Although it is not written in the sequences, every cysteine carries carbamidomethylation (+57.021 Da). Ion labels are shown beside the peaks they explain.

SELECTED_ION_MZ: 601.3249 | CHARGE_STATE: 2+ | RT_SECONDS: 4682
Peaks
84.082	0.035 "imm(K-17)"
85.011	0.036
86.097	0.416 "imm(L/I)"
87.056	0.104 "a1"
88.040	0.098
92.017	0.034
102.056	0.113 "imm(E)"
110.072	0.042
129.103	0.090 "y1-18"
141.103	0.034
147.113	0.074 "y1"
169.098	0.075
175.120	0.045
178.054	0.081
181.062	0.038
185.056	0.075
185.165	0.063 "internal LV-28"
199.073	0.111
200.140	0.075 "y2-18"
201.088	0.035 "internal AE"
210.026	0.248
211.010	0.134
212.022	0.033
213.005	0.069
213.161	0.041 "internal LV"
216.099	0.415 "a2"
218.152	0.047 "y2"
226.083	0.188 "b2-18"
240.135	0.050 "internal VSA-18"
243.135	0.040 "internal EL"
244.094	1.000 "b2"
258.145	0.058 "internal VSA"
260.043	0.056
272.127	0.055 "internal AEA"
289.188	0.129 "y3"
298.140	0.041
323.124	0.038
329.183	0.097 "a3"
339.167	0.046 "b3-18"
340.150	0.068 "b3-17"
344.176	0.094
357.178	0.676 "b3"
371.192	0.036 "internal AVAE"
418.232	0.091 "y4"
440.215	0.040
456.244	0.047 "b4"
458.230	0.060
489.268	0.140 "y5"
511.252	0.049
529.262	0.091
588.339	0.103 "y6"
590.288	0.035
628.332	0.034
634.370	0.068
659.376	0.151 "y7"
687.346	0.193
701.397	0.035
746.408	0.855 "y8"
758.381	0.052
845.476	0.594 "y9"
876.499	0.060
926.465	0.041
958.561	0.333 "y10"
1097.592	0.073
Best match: NELVSAVAEAAK - almost certain
PTMs: none
Monoisotopic mass: 1200.6350 Da
Precursor error: +0.2 ppm
Share of listed intensity explained: 74%
Bond coverage: 10 of 11
Probably mixed in: AGLHALAIEPAAPGEQTR [z=3] - y1 175.120, y5 590.288, b7 634.370, y6 687.346, y7 758.381, b9 876.499

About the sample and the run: The digest was prepared with trypsin. The peptides were measured on Q Exactive.